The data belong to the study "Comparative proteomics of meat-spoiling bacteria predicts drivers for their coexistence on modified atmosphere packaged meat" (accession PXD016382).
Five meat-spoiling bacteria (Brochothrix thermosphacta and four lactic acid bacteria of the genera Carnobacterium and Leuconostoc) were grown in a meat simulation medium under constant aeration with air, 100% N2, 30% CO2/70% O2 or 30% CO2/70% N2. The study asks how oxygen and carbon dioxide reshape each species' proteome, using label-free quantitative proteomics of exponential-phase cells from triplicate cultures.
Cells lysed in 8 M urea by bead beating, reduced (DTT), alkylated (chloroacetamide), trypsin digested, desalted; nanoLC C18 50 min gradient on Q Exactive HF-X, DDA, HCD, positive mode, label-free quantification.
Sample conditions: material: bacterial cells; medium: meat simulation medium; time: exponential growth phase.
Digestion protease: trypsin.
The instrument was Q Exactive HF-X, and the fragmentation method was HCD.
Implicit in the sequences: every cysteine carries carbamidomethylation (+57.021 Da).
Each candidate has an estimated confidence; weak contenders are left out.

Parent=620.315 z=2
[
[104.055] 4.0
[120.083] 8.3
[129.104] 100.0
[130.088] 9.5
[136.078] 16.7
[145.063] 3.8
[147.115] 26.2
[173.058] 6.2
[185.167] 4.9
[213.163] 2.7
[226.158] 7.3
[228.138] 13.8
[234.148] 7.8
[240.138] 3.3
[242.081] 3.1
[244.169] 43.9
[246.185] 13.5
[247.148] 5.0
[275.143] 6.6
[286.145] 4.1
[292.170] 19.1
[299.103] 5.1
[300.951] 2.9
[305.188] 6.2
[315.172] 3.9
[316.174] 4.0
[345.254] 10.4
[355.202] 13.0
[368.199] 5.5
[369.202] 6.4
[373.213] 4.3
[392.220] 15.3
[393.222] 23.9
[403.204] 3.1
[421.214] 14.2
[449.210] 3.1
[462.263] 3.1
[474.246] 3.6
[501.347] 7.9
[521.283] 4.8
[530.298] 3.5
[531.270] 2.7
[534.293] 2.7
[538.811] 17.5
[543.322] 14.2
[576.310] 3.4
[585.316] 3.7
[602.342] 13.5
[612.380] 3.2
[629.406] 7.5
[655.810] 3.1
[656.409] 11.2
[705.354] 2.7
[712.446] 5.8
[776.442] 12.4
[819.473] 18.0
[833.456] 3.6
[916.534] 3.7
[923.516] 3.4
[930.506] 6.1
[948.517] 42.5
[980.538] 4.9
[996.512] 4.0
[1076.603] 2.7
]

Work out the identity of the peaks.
{"147.115": "y1", "246.185": "y2", "345.254": "y3", "501.347": "y5", "629.406": "y6", "776.442": "y7", "923.516": "y8", "462.263": "y8++", "980.538": "y9", "534.293": "y10++", "173.058": "b2", "129.104": "y1-H2O", "130.088": "y1-NH3", "612.380": "y6-NH3", "712.446": "y7-CH4SO", "916.534": "y9-CH4SO", "242.081": "b3-H2O", "299.103": "b4-H2O", "145.063": "a2", "104.055": "immonium M", "120.083": "immonium F"}

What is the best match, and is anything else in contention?
DGSGFM(ox)QGVVVK (very strong)

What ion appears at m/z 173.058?
Assignment for m/z 173.058: b2, i.e. the first 2 residues (DG), charge 1+.

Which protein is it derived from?
Asparagine--tRNA ligase (asnC, A0A1D2K913, Brochothrix thermosphacta), residues 38 to 49 (not unique: other genes encoding it, 1).